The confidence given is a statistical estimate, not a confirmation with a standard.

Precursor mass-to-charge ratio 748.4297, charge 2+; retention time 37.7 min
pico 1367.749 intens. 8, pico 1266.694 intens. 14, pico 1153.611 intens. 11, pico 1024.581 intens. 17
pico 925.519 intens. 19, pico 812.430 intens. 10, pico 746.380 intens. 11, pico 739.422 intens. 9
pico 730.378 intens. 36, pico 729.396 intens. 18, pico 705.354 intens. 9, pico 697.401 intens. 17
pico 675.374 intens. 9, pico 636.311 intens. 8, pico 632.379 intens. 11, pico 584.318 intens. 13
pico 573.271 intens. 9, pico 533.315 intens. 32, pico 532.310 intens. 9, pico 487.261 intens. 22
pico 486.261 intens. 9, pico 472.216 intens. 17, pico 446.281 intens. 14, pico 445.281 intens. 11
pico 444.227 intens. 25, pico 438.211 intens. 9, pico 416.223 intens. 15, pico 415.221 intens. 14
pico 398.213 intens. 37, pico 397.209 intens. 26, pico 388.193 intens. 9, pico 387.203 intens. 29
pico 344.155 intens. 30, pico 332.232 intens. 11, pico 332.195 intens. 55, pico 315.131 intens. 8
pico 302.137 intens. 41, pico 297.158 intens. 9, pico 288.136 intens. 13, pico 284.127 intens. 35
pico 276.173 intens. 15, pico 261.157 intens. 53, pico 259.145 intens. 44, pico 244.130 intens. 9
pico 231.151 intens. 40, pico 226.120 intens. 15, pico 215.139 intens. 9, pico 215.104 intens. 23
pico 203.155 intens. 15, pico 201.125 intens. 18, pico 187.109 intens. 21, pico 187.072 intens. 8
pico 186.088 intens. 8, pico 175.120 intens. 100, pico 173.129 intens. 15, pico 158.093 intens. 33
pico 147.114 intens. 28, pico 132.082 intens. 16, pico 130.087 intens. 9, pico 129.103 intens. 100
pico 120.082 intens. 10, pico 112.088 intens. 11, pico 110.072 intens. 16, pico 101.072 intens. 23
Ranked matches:
1. KTLEVLDIHDGKK: high
Modifications: none; Theoretical neutral mass: 1494.8406 Da; Mass error: +2.8 ppm; From protein: Mitochondrial 15S rRNA processing factor CCM1 (FOB64_003563, A0A8H6BZ27); Location: 277-289; Taxon: Candida albicans; Neutral mass: 1494.845 Da; Order taken from the database: H9-D10, G11-K12
Peak identities:
mz,ion
129.103,y1-H2O
147.114,y1
925.519,y8
697.401,y6
1024.581,y9
110.072,imm H
1266.694,y11
584.318,y5
1153.611,y10
332.232,y3
812.430,y7
675.374,b12++
130.087,y1-NH3
739.422,precursor-H2O++
1367.749,y12

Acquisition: Sampled organism(s): Candida albicans. Conditions of this sample: material: isolated mitochondria; extract: FASP trypsin digest. Enzyme: trypsin. The spectra come from LTQ Orbitrap Elite, and fragmentation was by HCD.